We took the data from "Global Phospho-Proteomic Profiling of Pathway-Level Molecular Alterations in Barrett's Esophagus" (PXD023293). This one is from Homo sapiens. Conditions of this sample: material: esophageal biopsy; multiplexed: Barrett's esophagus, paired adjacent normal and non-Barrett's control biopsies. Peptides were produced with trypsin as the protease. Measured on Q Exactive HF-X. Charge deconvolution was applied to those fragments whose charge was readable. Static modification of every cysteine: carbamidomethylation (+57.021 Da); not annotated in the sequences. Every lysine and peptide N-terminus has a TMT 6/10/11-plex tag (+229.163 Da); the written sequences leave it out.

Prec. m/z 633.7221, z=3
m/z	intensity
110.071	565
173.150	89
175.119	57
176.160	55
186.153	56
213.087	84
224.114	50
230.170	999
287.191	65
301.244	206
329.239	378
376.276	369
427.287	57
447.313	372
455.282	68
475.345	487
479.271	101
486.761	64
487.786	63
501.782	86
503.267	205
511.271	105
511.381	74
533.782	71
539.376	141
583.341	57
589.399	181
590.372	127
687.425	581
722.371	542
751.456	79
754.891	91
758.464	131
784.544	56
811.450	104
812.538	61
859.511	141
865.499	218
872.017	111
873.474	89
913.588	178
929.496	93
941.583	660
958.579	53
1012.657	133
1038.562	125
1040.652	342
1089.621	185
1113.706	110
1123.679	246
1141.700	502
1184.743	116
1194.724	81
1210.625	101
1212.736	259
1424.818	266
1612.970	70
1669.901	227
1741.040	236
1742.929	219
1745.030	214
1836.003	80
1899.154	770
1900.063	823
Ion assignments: y1 +K at 376.276, y2 +V at 475.345, y3 +D at 590.372, y4 +P at 687.425, y5 +A at 758.464, y6 +T at 859.511, y7 +V at 958.579, y11 at 1612.970, b1 +G at 287.191, b4 +PKA at 812.538, b5 +E at 941.583, b6 +V at 1040.652, b7 +T at 1141.700, b8 +A at 1212.736, b10 +PD at 1424.818, b8-H2O at 1194.724, a4 at 784.544, a5 at 913.588, a6 at 1012.657, a7 at 1113.706, a8 at 1184.743, precursor at 1899.154, intact tag at 230.170
Match: GPKAEVTAPDVK (98%)
Chemical formula: C77[13C]12H150N17[15N]3O24; Calculated mass: 1898.1445 Da; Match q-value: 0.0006; Species: Homo sapiens; Measured neutral mass: 1898.144 Da